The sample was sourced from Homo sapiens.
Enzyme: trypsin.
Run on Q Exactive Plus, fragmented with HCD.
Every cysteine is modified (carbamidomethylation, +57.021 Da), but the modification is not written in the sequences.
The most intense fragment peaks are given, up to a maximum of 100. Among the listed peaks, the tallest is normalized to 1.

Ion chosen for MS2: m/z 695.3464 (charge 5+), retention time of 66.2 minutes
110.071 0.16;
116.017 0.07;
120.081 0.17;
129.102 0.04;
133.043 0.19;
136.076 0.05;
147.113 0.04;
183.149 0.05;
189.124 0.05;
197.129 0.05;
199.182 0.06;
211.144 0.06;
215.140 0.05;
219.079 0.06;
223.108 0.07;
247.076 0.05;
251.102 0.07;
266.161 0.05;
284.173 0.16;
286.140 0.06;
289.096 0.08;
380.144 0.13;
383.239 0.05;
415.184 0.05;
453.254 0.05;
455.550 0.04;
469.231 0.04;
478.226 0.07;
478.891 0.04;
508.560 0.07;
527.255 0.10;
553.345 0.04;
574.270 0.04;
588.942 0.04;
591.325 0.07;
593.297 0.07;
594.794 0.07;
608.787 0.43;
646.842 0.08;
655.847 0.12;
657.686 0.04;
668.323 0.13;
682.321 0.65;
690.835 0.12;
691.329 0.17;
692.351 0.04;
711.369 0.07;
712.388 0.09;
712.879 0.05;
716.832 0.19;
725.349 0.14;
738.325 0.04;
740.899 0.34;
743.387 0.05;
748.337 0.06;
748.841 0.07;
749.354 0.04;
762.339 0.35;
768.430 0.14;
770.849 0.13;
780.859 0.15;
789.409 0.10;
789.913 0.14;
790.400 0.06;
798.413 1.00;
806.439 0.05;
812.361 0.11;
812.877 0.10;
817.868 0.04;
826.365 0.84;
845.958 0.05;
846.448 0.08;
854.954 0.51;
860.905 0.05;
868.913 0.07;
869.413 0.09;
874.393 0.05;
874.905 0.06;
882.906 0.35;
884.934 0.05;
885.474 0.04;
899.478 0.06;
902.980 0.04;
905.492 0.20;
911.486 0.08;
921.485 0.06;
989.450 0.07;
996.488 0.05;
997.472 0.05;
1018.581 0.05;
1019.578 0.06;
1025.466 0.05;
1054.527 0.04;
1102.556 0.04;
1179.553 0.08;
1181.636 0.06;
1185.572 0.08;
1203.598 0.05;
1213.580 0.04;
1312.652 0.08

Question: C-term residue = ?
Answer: That is lysine (K).

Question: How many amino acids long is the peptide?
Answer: 29 residues long.

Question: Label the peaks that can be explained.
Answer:
110.071	H immonium
120.081	F immonium
129.102	y1-H2O
133.043	C(cam) immonium
136.076	Y immonium
147.113	y1
197.129	PV internal
266.161	y2-H2O
284.173	y2
286.140	IDG internal
289.096	CQ internal
383.239	y3
415.184	DGLE internal
453.254	y8²⁺
508.560	b12³⁺
527.255	b9²⁺
553.345	y5
588.942	b14³⁺
591.325	y10²⁺
608.787	b10²⁺
646.842	y11-H2O²⁺
655.847	y11²⁺
682.321	b11²⁺
712.388	y12²⁺
740.899	y13²⁺
762.339	b12²⁺
768.430	y7
789.409	y14-H2O²⁺
789.913	y14-H2O²⁺ M+1
798.413	y14²⁺
826.365	b13²⁺
845.958	y15-H2O²⁺
846.448	y15-NH3²⁺
854.954	y15²⁺
874.393	b14-NH3²⁺
882.906	b14²⁺
902.980	y16-NH3²⁺
905.492	y8
911.486	y16²⁺
996.488	b8
1018.581	y9
1019.578	y9 M+1
1025.466	b17²⁺
1181.636	y10

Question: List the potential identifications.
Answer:
1) RFPVCQAHGYFCQLIDGLEYLHSQGIVHK (0.99)

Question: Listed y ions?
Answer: y1, y2, y3, y5, y7, y8, y9, y10, y11, y12, y13, y14, y15 and y16.

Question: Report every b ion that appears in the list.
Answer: b8, b9, b10, b11, b12, b13, b14 and b17.